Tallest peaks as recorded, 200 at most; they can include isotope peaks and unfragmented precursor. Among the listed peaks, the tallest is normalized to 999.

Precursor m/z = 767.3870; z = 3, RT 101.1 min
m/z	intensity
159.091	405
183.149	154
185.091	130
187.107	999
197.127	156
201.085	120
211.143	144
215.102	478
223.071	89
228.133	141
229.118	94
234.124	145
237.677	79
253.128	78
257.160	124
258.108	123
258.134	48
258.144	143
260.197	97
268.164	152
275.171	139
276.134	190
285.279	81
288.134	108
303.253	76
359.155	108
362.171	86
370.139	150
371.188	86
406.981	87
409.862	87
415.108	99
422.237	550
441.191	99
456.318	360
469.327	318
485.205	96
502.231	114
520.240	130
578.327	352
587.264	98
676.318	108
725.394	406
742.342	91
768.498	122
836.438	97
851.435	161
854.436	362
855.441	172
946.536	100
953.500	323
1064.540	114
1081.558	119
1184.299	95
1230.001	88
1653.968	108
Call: DVFTGIGAEVTEQVEFGVFQK
Confidence: 99%
Chemical formula: C105H158N24O34 | Theoretical neutral mass: 2299.1372 Da | Precursor error: +0.8 ppm | Matched intensity: 56% | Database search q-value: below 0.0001 | From protein: Photosystem II CP47 reaction center protein (psbB, A0A6B9XNA4) | Neutral mass: 2299.139 Da
Marked peaks:
187.107  a(2)
201.085  int AE
215.102  b(2)
228.133  int QV
229.118  int EV
257.160  y(2)-H2O
258.108  int EQ
258.144  y(2)-NH3
275.171  y(2)
276.134  int FQ
359.155  int TEQ
362.171  b(3)
371.188  int IGAE
422.237  y(3)
502.231  b(5)-H2O
520.240  b(5)
578.327  y(5)
725.394  y(6)
854.436  y(7)
855.441  y(7) M+1
953.500  y(8)
1064.540  y(9)-NH3
1081.558  y(9)

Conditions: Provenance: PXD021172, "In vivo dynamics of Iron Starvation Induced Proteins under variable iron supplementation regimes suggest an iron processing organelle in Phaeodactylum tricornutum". Species sampled: Phaeodactylum tricornutum. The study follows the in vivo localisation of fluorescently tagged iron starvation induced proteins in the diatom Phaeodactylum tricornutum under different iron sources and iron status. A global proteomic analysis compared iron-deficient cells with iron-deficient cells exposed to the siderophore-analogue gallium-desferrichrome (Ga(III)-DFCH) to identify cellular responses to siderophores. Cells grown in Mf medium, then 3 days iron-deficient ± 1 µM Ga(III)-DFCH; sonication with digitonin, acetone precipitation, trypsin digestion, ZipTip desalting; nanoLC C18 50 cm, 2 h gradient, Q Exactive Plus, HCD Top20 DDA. The enzyme used for digestion was trypsin. Data were collected on Q Exactive Plus.